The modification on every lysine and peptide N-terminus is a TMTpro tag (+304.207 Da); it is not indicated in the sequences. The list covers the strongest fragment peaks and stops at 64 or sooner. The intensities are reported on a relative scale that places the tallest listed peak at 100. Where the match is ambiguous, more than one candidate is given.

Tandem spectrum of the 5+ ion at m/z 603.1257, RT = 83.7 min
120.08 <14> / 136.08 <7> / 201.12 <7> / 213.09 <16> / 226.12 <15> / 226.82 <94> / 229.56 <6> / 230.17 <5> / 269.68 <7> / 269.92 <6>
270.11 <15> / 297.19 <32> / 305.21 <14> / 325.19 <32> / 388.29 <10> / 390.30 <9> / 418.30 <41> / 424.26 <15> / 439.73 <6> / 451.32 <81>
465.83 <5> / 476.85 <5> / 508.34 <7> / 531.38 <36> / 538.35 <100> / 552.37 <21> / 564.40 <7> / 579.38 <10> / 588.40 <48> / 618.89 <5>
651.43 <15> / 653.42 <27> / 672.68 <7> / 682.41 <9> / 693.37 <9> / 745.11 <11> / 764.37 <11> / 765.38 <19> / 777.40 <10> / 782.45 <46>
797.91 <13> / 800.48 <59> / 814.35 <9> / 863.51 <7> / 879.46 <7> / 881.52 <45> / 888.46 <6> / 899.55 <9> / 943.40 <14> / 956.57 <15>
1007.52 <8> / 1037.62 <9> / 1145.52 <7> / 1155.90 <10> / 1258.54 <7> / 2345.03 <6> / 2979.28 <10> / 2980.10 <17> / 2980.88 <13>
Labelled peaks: [(538.35, "y2+"), (451.32, "y1+"), (800.48, "b5+"), (588.40, "b3+"), (418.30, "b1+"), (531.38, "b2+"), (213.09, "int(PD)"), (270.11, "int(GPD)"), (956.57, "b7+"), (651.43, "y3+"), (120.08, "F immonium"), (305.21, "intact tag"), (390.30, "a1+"), (899.55, "b6+"), (1007.52, "b16-H2O++"), (269.68, "y2++"), (201.12, "int(SI)"), (888.46, "y13-H2O++")]
Proposed peptide: LLGPDVGFDSINDRPMAEELSK
Confidence in the match: 0.90
Molecular formula: C120[13C]14H217N29[15N]4O42S | Calculated mass: 3010.5931 Da | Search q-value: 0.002

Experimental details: The protein sample was treated with trypsin for digestion. Instrument | Orbitrap Fusion Lumos.